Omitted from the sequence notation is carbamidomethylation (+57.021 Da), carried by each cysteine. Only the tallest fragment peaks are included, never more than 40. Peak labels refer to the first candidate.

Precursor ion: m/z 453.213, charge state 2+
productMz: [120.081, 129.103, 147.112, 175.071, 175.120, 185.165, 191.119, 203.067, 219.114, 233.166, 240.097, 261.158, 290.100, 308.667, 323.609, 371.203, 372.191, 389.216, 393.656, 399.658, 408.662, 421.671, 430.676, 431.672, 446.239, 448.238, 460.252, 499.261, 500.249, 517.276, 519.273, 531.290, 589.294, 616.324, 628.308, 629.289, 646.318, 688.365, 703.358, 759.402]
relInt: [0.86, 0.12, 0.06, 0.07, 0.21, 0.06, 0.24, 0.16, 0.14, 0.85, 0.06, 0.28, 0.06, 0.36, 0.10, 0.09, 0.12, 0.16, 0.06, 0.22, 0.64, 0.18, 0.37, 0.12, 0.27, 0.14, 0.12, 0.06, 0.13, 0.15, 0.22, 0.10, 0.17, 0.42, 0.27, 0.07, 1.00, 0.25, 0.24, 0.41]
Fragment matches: 175.071 is a2, 175.120 is y1, 203.067 is b2, 290.100 is b3, 308.667 is y5(2+), 448.238 is y3, 519.273 is y4, 616.324 is y5, 703.358 is y6
Match: SDSPALCR [99%]
Modified residues: only the fixed ones; Intensity explained: 20%; Cleavages seen: 5 of 7; Observed mass: 904.411 Da; Residues the ladder does not order: S1-D2, L6-C7
Apparently also in the isolation window: FLEQQNK (2+), giving 147.112 is y1, 261.158 is b2, 389.216 is y3, 517.276 is y4, 646.318 is b5, 759.402 is y6

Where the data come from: Peptides were generated by digestion with trypsin. Fragmentation was carried out by HCD, with Orbitrap Fusion Lumos as the instrument.